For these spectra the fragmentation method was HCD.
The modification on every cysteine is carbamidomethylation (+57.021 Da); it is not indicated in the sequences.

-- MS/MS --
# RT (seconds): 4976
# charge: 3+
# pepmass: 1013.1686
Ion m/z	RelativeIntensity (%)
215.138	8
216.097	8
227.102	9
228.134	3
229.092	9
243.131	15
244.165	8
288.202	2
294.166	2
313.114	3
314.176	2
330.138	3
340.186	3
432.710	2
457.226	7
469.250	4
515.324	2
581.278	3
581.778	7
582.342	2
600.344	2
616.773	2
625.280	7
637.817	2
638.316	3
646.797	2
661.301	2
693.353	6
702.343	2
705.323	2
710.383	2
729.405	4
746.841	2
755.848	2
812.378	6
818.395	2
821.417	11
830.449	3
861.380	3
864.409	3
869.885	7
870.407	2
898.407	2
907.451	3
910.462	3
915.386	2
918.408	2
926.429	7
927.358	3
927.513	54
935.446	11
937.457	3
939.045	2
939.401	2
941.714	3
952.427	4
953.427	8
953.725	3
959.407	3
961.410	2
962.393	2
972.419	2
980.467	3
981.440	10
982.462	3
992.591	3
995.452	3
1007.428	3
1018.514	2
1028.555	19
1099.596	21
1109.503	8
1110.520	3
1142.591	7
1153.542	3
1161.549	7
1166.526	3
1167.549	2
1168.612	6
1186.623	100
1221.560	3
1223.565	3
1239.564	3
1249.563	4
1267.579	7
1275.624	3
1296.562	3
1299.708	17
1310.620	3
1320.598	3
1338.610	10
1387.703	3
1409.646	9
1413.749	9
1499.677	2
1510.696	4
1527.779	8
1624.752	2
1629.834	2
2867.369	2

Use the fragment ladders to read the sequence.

Converting the precursor at m/z 1013.1686 (3+) to neutral mass gives 3036.484 Da.

We read the y series from the C-terminus, starting from water plus a proton (19.018):
y? 469.250: +450.232 = a gap (residues unknown)
y? 582.342: +113.092 = L/I
y? 729.405: +147.063 = F
y? 830.449: +101.044 = T
y? 927.513: +97.064 = P
y? 1028.555: +101.042 = T
y? 1099.596: +71.041 = A
y? 1186.623: +87.027 = S
y? 1299.708: +113.085 = L/I
y? 1413.749: +114.041 = N
y? 1527.779: +114.030 = N
Final y -> MH+: 1509.71 = a gap (residues unknown)

Reading from the N-terminal end, the b series starts at a proton (1.007):
b2 243.131: +242.124 = a gap consistent with E + L/I, or K + N
b4 457.226: +214.095 = a gap consistent with D + V
b6 693.353: +236.127 = a gap consistent with H + V
b7 821.417: +128.064 = Q
b8 981.440: +160.023 = C(+57.02)
b9 1109.503: +128.063 = Q
b10 1166.526: +57.023 = G
b11 1267.579: +101.053 = T
b12 1338.610: +71.031 = A
b13 1409.646: +71.036 = A
b14 1510.696: +101.050 = T
b15 1624.752: +114.056 = N

Together the steps give (242.124 Da)(214.095 Da)(236.127 Da)QCQGTAATNNLSATPTFL(450.232 Da), with each open stretch written as its mass. I and L are not distinguished.

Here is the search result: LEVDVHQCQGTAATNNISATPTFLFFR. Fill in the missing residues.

The gap of 242.124 is LE, calculated 242.127.
The gap of 214.095 is VD, calculated 214.095.
The gap of 236.127 is VH, calculated 236.127.
The gap of 450.232 is FFR, calculated 450.238.
Peptide mass: 3036.476 Da (calculated).

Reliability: confident
Marked peaks:
  215.138 a2
  216.097 int TN
  228.134 int NI
  229.092 int NN
  243.131 b2
  330.138 int TNN
  457.226 b4
  469.250 y3
  582.342 y4
  625.280 b11-H2O++
  661.301 b12-NH3++
  693.353 b6
  705.323 b13++
  729.405 y5
  746.841 b14-H2O++
  755.848 b14++
  821.417 b7
  830.449 y6
  861.380 b16-NH3++
  869.885 b16++
  926.429 b17++
  927.513 y7
  981.440 b8
  1028.555 y8
  1099.596 y9
  1109.503 b9
  1166.526 b10
  1168.612 y10-H2O
  1186.623 y10
  1249.563 b11-H2O
  1267.579 b11
  1299.708 y11
  1310.620 a12
  1320.598 b12-H2O
  1338.610 b12
  1409.646 b13
  1413.749 y12
  1510.696 b14
  1527.779 y13
  1624.752 b15